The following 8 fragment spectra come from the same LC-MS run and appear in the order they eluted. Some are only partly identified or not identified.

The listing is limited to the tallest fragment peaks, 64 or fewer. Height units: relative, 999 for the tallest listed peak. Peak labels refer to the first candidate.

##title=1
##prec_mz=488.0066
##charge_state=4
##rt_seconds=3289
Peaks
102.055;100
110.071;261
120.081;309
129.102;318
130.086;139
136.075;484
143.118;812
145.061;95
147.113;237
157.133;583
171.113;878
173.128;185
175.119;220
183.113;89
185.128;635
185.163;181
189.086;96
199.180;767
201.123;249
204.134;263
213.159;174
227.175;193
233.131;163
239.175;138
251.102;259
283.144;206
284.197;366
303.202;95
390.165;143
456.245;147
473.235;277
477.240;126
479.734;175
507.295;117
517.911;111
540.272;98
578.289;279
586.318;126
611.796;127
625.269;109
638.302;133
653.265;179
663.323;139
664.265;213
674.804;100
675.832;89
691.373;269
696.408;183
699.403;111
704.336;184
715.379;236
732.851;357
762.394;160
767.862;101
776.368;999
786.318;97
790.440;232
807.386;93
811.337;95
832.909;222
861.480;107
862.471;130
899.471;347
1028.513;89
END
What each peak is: y1 = 147.113, y2 = 204.134, y3 = 303.202, y5 = 507.295, y9 = 899.471, y10 = 1028.513, y12²⁺ = 611.796, y14²⁺ = 675.832, y15²⁺ = 704.336, y16²⁺ = 732.851, y17²⁺ = 776.368, y17³⁺ = 517.911, y18²⁺ = 832.909, b2 = 171.113, b3 = 284.197, y1-H2O = 129.102, y1-NH3 = 130.086, a2 = 143.118, int SG = 145.061, int AI-CO = 157.133, int IS-CO = 173.128, int IS-H2O = 183.113, int AI = 185.128, int II-CO = 199.180, int IS = 201.123, int II = 227.175, immonium E = 102.055, immonium H = 110.071, immonium F = 120.081
Ranking:
1. VAIISGGGAGHEPSHAGFVGK as its M+1 isotope (confident)
Modifications: none
Cleavages seen: 13 of 20
Residues whose order the peaks leave open: V1-A2, G8-A9, G10-H11, P13-A16, G17-F18

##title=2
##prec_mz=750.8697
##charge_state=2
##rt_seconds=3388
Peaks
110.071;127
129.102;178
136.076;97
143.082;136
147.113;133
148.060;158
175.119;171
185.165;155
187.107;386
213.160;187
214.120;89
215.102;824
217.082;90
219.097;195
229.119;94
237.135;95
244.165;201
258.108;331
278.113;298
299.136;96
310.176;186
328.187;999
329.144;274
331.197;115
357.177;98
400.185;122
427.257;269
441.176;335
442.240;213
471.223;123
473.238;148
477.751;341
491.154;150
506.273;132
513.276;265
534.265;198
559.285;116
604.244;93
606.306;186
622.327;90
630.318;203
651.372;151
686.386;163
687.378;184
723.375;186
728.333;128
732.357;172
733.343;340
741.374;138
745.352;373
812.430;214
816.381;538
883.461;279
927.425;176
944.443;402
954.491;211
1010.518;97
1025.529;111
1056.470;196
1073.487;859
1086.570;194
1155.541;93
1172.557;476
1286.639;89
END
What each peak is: y1 = 147.113, y2 = 244.165, y3 = 331.197, y5 = 559.285, y6 = 630.318, y7 = 745.352, y8 = 816.381, y9 = 944.443, y10 = 1073.487, y11 = 1172.557, b2 = 215.102, b3 = 328.187, b4 = 427.257, y1-H2O = 129.102, y7-NH3 = 728.333, y8-NH3²⁺ = 400.185, y9-NH3 = 927.425, y10-NH3 = 1056.470, y11-NH3 = 1155.541, b3-H2O = 310.176, a2 = 187.107, precursor-H2O²⁺ = 741.374, int VI-CO = 185.165, int VI = 213.160, int VE = 229.119, int EQ = 258.108, int NSP = 299.136, int EQA = 329.144, int VEQ = 357.177
Ranking:
1. DVIVEQADANNSPK as its M+1 isotope (confident)
Modifications: none
Cleavages seen: 11 of 13
Residues whose order the peaks leave open: D1-V2

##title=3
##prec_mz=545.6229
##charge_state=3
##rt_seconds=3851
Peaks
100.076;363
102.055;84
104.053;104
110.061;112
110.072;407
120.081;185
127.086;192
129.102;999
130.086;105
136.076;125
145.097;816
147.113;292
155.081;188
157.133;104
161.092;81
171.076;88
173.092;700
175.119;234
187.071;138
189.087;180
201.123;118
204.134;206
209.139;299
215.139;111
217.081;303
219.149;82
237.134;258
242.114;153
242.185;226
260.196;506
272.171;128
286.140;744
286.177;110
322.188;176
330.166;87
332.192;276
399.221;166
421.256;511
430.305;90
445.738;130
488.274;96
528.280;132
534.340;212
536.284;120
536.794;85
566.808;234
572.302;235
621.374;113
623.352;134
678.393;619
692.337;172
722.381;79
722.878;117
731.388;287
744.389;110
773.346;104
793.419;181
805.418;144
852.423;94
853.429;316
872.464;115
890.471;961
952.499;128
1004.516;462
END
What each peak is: y1 = 175.119, y2 = 322.188, y3 = 421.256, y4 = 534.340, y5 = 621.374, y6 = 678.393, y7 = 793.419, y8 = 890.471, y8²⁺ = 445.738, y9 = 1004.516, y10²⁺ = 566.808, y11²⁺ = 623.352, y13²⁺ = 731.388, b2 = 173.092, b7 = 744.389, y8-H2O = 872.464, y13-H2O²⁺ = 722.381, y13-NH3²⁺ = 722.878, b2-H2O = 155.081, b3-H2O = 242.114, a2 = 145.097, int TS-CO = 161.092, int TS-H2O = 171.076, int TS = 189.087, int SI = 201.123, int SE = 217.081, int IK = 242.185, int SEI = 330.166, immonium E = 102.055, immonium F = 120.081
Ranking:
1. ATSEIKNPDGSIVFR as its M+1 isotope (confident)
Modifications: none
Cleavages seen: 12 of 14
Residues whose order the peaks leave open: A1-T2, S3-E4

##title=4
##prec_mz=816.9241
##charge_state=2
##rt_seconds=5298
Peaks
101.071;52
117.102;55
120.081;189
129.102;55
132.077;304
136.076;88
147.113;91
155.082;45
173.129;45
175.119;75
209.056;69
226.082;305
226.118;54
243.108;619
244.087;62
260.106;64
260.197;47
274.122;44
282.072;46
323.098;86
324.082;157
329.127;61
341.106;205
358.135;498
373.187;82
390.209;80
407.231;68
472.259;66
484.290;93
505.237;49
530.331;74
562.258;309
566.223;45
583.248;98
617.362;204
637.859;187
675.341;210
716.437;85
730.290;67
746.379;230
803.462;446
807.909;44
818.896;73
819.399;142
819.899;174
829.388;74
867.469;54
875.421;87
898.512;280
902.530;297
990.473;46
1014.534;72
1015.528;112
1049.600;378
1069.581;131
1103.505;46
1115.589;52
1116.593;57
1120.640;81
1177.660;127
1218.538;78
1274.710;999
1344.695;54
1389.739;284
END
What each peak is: y1 = 147.113, y2 = 260.197, y6 = 530.331, y7 = 617.362, y8 = 716.437, y9 = 803.462, y10 = 902.530, y11 = 1049.600, y12 = 1120.640, y13 = 1177.660, y14 = 1274.710, y14²⁺ = 637.859, y15 = 1389.739, b2 = 243.108, b3 = 358.135, b6 = 583.248, b8 = 829.388, y1-H2O = 129.102, b2-NH3 = 226.082, b3-NH3 = 341.106, b6-NH3 = 566.223, precursor-NH3²⁺ = 807.909, int PG = 155.082, int PGA = 226.118, int PGAF = 373.187, int PGAFV = 472.259, immonium Q = 101.071, immonium F = 120.081
Ranking:
1. NQDPGAFVSVSGGGVLK as its M+1 isotope (confident)
Modifications: none
Cleavages seen: 12 of 16
Residues whose order the peaks leave open: N1-Q2, G12-V15

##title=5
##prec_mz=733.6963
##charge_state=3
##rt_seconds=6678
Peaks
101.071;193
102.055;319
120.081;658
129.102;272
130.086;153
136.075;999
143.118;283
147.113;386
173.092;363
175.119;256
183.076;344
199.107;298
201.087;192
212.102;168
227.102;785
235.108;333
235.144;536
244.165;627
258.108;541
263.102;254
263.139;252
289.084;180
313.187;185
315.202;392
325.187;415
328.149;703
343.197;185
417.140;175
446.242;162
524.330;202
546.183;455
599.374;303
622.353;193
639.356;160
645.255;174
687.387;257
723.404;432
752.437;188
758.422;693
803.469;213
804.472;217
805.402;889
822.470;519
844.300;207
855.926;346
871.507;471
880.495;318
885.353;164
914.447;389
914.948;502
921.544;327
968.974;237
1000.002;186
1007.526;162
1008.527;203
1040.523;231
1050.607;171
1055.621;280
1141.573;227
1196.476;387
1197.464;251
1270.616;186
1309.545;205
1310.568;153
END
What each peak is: y1 = 147.113, y2 = 244.165, y3 = 315.202, y4 = 446.242, y6 = 687.387, y7 = 758.422, y8 = 871.507, y18²⁺ = 914.447, b2 = 201.087, b3 = 258.108, y1-H2O = 129.102, y1-NH3 = 130.086, b2-H2O = 183.076, b13-H2O = 1196.476, a1 = 102.055, a2 = 173.092, int LAQ = 313.187, immonium Q = 101.071, y18²⁺ iso1 = 914.948
Ranking:
1. EAGIGSSSHSADDILAQLMAPK as its M+1 isotope (fairly confident)
Modifications: none
Cleavages seen: 10 of 21
Residues whose order the peaks leave open: E1-A2, G5-I14, Q17-L18

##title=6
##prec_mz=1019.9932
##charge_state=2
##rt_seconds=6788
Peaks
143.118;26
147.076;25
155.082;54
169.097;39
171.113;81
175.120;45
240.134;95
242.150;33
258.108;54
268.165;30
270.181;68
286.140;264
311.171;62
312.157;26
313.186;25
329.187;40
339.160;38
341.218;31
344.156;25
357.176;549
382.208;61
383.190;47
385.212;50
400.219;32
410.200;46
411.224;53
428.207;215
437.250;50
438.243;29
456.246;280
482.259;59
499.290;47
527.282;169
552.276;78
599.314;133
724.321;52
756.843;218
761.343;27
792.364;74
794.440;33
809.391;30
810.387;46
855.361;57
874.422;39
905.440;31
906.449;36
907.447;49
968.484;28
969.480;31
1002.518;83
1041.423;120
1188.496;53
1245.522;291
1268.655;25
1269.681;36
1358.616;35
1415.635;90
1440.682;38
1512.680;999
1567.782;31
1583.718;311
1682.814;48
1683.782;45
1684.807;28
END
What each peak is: y1 = 147.076, y6 = 599.314, y15 = 1567.782, b4 = 344.156, b14 = 1440.682
Ranking:
1. SGQAQPGPLN[Deamidated]FDQVPGVQAQ (doubtful)
2. SGQAQ[Deamidated]PGPLNFDQVPGVQAQ (doubtful)
3. SGQAQPGPLNFDQ[Deamidated]VPGVQAQ (doubtful)

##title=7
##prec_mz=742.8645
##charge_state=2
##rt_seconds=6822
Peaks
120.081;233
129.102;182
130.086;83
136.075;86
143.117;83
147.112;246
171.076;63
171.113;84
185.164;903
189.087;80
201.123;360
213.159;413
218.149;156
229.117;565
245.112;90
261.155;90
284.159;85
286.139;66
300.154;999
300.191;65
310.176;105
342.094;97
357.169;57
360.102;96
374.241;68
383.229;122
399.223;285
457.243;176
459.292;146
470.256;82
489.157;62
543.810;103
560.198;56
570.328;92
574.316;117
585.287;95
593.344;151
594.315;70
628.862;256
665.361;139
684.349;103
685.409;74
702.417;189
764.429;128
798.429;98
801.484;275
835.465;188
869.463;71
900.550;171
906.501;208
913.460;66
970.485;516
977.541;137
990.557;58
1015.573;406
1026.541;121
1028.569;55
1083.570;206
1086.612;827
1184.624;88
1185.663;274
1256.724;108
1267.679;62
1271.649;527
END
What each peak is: y1 = 147.112, y2 = 261.155, y3 = 374.241, y6 = 665.361, y7 = 764.429, y8 = 835.465, y9 = 906.501, y10 = 977.541, b3 = 360.102, y1-H2O = 129.102, y1-NH3 = 130.086, b3-H2O = 342.094, b4-H2O = 489.157, b5-H2O = 560.198, immonium F = 120.081, immonium Y = 136.075
Ranking:
1. EDDFAAAVAGYLNK as its M+1 isotope (fairly confident)
Modifications: none
Cleavages seen: 9 of 13
Residues whose order the peaks leave open: E1-D3, A9-Y11

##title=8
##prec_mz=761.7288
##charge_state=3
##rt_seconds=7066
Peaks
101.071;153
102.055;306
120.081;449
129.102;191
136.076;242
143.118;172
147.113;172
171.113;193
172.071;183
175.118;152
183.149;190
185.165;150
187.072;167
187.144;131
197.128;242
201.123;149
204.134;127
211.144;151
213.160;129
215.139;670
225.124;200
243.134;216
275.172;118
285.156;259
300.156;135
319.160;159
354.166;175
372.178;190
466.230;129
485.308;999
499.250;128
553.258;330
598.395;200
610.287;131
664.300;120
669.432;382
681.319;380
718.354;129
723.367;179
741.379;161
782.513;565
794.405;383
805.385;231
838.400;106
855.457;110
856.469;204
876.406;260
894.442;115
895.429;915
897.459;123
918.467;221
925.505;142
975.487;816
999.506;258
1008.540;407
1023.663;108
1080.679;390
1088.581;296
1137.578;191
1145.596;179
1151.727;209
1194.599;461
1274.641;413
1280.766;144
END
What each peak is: y1 = 147.113, y3 = 319.160, y4 = 466.230, y5 = 553.258, y6 = 681.319, y7 = 794.405, y9 = 1008.540, y10 = 1137.578, y11 = 1194.599, b6 = 718.354, b7 = 805.385, b8 = 918.467, b9 = 975.487, b10 = 1088.581, b11 = 1145.596, b12 = 1274.641, y1-H2O = 129.102, y6-NH3 = 664.300, int EGL = 300.156, immonium Q = 101.071, immonium E = 102.055, immonium F = 120.081
Ranking:
1. FREGLDSLGLGEITLQSFGDK as its M+1 isotope (confident)
Modifications: none
Cleavages seen: 13 of 20
Residues whose order the peaks leave open: F1-D6, I13-T14, G19-D20

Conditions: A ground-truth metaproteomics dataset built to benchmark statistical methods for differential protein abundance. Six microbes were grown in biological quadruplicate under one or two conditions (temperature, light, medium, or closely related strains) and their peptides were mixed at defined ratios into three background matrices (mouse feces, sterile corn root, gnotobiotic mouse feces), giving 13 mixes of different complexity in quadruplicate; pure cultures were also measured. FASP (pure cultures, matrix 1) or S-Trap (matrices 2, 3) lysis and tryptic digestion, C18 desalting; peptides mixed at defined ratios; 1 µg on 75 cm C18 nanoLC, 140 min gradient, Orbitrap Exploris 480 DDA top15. The protein sample was treated with trypsin for digestion. The instrument in this experiment was Orbitrap Exploris 480; ions were fragmented by HCD.